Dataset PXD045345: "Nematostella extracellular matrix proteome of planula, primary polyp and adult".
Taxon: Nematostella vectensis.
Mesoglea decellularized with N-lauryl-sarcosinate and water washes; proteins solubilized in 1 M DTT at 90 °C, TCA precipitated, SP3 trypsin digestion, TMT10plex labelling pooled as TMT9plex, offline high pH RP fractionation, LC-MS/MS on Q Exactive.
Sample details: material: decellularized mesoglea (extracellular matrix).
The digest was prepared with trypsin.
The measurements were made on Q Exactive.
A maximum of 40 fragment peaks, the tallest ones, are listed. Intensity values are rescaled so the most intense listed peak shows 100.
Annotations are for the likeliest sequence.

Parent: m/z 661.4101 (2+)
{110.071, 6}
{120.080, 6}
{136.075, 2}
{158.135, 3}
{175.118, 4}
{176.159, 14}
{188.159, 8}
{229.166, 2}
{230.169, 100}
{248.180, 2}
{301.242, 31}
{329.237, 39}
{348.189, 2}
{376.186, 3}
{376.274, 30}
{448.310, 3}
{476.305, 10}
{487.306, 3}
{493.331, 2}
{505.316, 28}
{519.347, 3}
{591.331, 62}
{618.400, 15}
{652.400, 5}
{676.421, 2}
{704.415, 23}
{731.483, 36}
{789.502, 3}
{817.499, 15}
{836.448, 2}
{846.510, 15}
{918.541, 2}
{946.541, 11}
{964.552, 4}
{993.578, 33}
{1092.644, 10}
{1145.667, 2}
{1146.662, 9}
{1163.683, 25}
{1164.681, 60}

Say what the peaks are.
120.080 imm F
230.169 tag ion
301.242 a1
329.237 b1
376.186 internal FDL
376.274 y1
448.310 a2
476.305 b2
487.306 y2-H2O
505.316 y2
591.331 b3
618.400 y3
652.400 parent-H2O++
676.421 a4
704.415 b4
731.483 y4
789.502 a5
817.499 b5
846.510 y5
918.541 a6
946.541 b6
993.578 y6

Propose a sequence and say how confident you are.
1. (tmt)-VFDLIEK(tmt) - 99%

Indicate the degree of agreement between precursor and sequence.
By calculation the m/z is 661.4102, which means an error of -0.2 ppm.

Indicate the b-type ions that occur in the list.
b1, b2, b3, b4, b5 and b6.

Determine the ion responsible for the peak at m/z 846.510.
The annotation at m/z 846.510 is y5, which stands for the last 5 residues (DLIEK), charge 1+.

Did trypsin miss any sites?
No missed cleavages.